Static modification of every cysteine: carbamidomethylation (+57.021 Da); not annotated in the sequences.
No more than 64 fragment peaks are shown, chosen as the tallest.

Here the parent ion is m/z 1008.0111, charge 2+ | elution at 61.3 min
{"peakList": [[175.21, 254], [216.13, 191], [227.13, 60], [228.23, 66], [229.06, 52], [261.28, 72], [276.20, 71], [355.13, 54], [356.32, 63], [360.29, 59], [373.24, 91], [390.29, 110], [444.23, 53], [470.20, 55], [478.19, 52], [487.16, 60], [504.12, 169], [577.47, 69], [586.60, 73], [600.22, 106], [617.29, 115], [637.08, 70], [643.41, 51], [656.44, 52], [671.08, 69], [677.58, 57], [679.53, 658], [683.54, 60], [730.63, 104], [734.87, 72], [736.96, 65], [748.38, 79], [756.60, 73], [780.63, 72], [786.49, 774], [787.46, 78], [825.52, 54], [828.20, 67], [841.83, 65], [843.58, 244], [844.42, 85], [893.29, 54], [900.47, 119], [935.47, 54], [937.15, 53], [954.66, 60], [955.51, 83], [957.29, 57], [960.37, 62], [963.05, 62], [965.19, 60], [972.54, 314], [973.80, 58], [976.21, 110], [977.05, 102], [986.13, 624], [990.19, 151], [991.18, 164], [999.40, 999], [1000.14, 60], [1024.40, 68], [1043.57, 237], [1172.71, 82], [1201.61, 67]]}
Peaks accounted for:
ion	m/z
parent-H2O(2+)	999.40
y13(2+) or a7	786.49
y11(2+)	679.53
y8	972.54
y1	175.21
y7	843.58
b9	1043.57
b2	216.13
y4	504.12
y15(2+) or a8	900.47
y5	617.29
y3	390.29
y6	730.63
y3-NH3	373.24
y7+i	844.42
y8-NH3	955.51
b10	1172.71
y2	276.20
y10	1201.61
y12(2+)	736.96
y8-H2O	954.66
y7-H2O	825.52
b4	444.23
Proposed sequence: TNLDVDRNDELIINNTR
Reliability: 0.99
Chemical formula: C82H139N27O32
Theoretical neutral mass: 2014.0079 Da
Mass error: -0.1 ppm
Explained intensity: 59%
Bond coverage: 13 of 16
From protein: Putative virion structural protein 2 (SPN3US_0048, G5DEE1)
Protein's organism: Salmonella phage

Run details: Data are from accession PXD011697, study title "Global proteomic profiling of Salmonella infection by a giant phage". Sampled organism(s): Salmonella phage SPN3US. Sample details: material: cells; medium: M9CA medium with glucose. Protease: trypsin. MS used: Orbitrap Fusion Lumos. The fragment scans are low resolution (about ±0.5 m/z).